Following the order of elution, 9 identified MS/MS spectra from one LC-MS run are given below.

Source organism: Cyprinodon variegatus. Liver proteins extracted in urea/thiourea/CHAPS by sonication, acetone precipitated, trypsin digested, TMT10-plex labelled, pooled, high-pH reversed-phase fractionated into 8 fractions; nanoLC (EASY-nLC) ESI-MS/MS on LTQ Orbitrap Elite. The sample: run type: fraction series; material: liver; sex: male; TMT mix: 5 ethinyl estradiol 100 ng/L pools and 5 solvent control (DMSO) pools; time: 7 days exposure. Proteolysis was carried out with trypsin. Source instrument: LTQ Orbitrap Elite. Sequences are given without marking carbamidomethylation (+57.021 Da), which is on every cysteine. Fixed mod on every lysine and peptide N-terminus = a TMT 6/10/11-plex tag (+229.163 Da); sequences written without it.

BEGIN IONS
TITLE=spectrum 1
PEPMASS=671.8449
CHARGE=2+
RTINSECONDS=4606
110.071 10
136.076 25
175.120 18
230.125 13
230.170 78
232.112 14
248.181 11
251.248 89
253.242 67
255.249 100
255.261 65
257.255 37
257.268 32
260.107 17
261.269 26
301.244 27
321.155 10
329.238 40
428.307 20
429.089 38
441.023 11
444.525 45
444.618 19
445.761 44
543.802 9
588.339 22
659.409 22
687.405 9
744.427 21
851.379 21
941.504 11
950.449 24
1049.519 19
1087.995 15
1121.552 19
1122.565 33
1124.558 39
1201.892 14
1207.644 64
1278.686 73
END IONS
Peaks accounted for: 175.12 y1 | 329.24 b1 | 428.31 b2 | 588.34 b3 | 687.41 b4 | 744.43 b5 | 321.16 y2-NH3 | 851.38 y7-CH4SO | 950.45 y8-CH4SO | 941.50 b7-CH4SO | 301.24 a1 | 659.41 a4 | 136.08 imm Y | 230.17 intact tag
Suggested sequence: VVCVGM[+15.9949]NYR
Match confidence: 99%
Other possibilities: n/a
Precursor neutral mass: 1341.675 Da
Residues whose order the peaks leave open: M6-Y8

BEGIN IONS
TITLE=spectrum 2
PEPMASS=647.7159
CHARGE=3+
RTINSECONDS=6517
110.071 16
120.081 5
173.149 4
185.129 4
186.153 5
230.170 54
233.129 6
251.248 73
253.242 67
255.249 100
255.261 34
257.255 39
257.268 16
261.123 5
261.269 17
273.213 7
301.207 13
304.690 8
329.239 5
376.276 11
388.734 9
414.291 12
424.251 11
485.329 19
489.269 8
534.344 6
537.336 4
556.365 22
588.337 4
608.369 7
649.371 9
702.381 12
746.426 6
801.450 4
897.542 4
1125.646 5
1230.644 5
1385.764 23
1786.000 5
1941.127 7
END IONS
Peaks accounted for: 376.28 y1 | 534.34 y3 | 424.25 b2 | 537.34 b3 | 608.37 b4 | 304.69 b4++ | 388.73 b6-H2O++ | 1941.13 precursor | 110.07 imm H | 120.08 imm F | 230.17 intact tag
Suggested sequence: GHIAVSAAIFPNGTK
Match confidence: 90%
Other possibilities: n/a
Precursor neutral mass: 1940.126 Da
Residues whose order the peaks leave open: G1-H2, V5-N12, G13-T14

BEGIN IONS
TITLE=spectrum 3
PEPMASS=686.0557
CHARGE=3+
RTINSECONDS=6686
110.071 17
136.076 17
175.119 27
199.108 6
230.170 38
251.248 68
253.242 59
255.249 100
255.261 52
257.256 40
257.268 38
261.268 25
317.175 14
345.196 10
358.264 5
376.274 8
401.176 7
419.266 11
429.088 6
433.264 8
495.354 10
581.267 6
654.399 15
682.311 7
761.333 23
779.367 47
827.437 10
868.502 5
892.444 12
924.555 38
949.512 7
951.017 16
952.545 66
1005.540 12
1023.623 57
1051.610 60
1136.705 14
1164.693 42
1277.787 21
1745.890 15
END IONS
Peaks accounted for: 175.12 y1 | 581.27 y4 | 682.31 y5 | 779.37 y6 | 892.44 y7 | 1005.54 y8 | 345.20 b1 | 433.26 b3++ | 952.55 b4 | 1051.61 b5 | 1164.69 b6 | 1277.79 b7 | 401.18 y3-NH3 | 868.50 b11-NH3++ | 924.56 a4 | 1023.62 a5 | 1136.71 a6 | 136.08 imm Y | 230.17 intact tag
Suggested sequence: DKYSVLLPTYNER
Match confidence: 99%
Other possibilities: n/a
Precursor neutral mass: 2055.145 Da
Residues whose order the peaks leave open: K2-Y3, Y10-E12

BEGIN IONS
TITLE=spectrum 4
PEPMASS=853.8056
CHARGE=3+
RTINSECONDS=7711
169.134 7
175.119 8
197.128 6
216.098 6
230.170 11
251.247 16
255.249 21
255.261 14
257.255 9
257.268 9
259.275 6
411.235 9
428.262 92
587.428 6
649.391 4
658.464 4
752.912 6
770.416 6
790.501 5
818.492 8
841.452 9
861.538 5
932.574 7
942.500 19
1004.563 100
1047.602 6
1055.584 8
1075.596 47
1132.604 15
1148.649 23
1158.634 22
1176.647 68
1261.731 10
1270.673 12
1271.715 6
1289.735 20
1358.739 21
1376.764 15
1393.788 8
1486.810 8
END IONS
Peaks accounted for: 175.12 y1 | 428.26 y4 | 770.42 y7 | 841.45 y8 | 942.50 y9 | 1055.58 y10 | 1270.67 y12 | 587.43 b1 | 658.46 b2 | 818.49 b3 | 1004.56 b5 | 1075.60 b6 | 1176.65 b7 | 1289.74 b8 | 1376.76 b9 | 752.91 b10++ | 411.24 y4-NH3 | 1158.63 b7-H2O | 1271.72 b8-H2O | 1358.74 b9-H2O | 1486.81 b10-H2O | 790.50 a3 | 1047.60 a6 | 1148.65 a7 | 1261.73 a8 | 169.13 internal-PV-CO | 197.13 internal-PV | 216.10 internal-SQ | 230.17 intact tag
Suggested sequence: KACADATLSQITANIDPVGR
Match confidence: 99%
Other possibilities: n/a
Precursor neutral mass: 2558.395 Da
Residues whose order the peaks leave open: A4-D5, N14-D16, P17-G19

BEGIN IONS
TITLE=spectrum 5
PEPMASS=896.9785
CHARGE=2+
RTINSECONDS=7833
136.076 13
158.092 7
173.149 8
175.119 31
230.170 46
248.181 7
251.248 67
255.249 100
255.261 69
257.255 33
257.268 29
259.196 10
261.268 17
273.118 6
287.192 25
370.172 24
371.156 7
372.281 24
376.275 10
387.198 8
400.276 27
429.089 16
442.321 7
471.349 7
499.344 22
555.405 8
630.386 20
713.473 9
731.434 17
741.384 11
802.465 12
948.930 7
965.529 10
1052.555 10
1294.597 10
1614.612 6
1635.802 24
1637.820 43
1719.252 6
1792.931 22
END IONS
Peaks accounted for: 175.12 y1 | 387.20 y3 | 741.38 y7 | 1294.60 y12 | 287.19 b1 | 400.28 b2 | 499.34 b3 | 630.39 b4 | 731.43 b5 | 802.47 b6 | 965.53 b7 | 1052.56 b8 | 158.09 y1-NH3 | 273.12 y2-NH3 | 370.17 y3-NH3 | 259.20 a1 | 372.28 a2 | 471.35 a3 | 136.08 imm Y | 230.17 intact tag
Suggested sequence: GLVMTAYSPLGSPDR
Match confidence: 99%
Other possibilities: n/a
Precursor neutral mass: 1791.942 Da
Residues whose order the peaks leave open: P9-S12, P13-D14

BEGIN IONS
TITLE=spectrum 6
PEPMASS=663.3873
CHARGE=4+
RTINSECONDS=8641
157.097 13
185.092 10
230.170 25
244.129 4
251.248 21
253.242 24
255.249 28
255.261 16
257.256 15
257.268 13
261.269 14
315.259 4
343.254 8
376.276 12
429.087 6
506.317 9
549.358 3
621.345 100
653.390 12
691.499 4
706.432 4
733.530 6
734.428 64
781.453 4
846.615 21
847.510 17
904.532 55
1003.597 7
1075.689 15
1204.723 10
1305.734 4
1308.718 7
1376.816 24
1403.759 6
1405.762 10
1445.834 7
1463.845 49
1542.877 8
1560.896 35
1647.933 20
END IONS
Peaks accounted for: 376.28 y1 | 733.53 y2 | 846.62 y3 | 1075.69 y5 | 1204.72 y6 | 653.39 y7++ | 1376.82 y8 | 1463.85 y9 | 1560.90 y10 | 1647.93 y11 | 343.25 b1 | 506.32 b2 | 621.35 b3 | 734.43 b4 | 847.51 b5 | 904.53 b6 | 1003.60 b7 | 1445.83 y9-H2O | 1542.88 y10-H2O | 315.26 a1 | 706.43 a4 | 157.10 internal-GV | 185.09 internal-SP | 244.13 internal-GVS | 230.17 intact tag
Suggested sequence: LYDILGVSPSATENDLKK
Match confidence: 99%
Other possibilities: n/a
Precursor neutral mass: 2649.520 Da
Residues whose order the peaks leave open: N14-D15

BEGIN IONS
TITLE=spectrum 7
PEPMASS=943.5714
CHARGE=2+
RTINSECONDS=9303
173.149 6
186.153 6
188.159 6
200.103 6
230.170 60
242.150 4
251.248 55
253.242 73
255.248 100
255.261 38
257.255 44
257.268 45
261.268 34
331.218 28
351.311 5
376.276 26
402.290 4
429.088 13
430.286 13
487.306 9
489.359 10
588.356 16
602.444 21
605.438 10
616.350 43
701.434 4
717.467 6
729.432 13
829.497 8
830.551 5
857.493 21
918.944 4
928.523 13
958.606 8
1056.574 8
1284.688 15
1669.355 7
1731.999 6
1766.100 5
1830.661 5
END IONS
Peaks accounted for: 376.28 y1 | 489.36 y2 | 602.44 y3 | 717.47 y4 | 830.55 y5 | 958.61 y6 | 331.22 b1 | 430.29 b2 | 487.31 b3 | 616.35 b4 | 729.43 b5 | 857.49 b6 | 928.52 b7 | 1056.57 b8 | 1284.69 b10 | 402.29 a2 | 588.36 a4 | 701.43 a5 | 829.50 a6 | 230.17 intact tag
Suggested sequence: TVGELQAQLDLLK
Match confidence: 99%
Other possibilities: n/a
Precursor neutral mass: 1885.128 Da
Residues whose order the peaks leave open: none

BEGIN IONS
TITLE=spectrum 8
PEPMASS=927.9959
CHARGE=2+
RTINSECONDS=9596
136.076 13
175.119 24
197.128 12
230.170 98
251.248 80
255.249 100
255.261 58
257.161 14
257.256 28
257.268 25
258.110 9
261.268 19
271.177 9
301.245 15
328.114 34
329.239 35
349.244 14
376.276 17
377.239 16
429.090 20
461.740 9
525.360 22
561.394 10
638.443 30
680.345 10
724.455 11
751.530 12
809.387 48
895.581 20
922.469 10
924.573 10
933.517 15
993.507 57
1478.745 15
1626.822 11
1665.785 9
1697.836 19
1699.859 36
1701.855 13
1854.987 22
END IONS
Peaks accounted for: 175.12 y1 | 933.52 y9 | 1478.75 y14 | 377.24 b1 | 680.35 b4 | 809.39 b5 | 922.47 b6 | 993.51 b7 | 271.18 y2-NH3 | 349.24 a1 | 1854.99 precursor | 230.17 intact tag
Suggested sequence: FSSEEIAMATVTALR
Match confidence: 90%
Other possibilities: n/a
Precursor neutral mass: 1853.977 Da
Residues whose order the peaks leave open: S2-E4, M8-L14

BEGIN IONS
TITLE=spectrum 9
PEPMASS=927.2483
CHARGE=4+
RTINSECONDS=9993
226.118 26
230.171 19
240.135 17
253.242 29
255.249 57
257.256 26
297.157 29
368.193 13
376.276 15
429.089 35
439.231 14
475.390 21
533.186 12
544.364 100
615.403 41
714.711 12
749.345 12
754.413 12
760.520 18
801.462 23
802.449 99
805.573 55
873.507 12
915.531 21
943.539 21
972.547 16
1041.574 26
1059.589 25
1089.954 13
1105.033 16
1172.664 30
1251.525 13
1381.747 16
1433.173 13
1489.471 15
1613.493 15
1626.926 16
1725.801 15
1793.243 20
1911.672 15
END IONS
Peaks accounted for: 376.28 y1 | 544.36 y3 | 615.40 y4 | 801.46 y6 | 943.54 y8 | 1381.75 y14 | 802.45 b6 | 915.53 b7 | 972.55 b8 | 1059.59 b9 | 1172.66 b10 | 1041.57 b9-H2O | 226.12 internal-GAP | 240.14 internal-APA | 297.16 internal-GAPA | 368.19 internal-PAAGA | 439.23 internal-PAAGAA | 230.17 intact tag
Suggested sequence: ALSSVDIGSLICNVGAGGGAPAGAPAAGAAAAADAPAK
Match confidence: 90%
Other possibilities: n/a
Precursor neutral mass: 3704.964 Da
Residues whose order the peaks leave open: A1-D6, I11-A24, P25-A30, A33-D34, P36-A37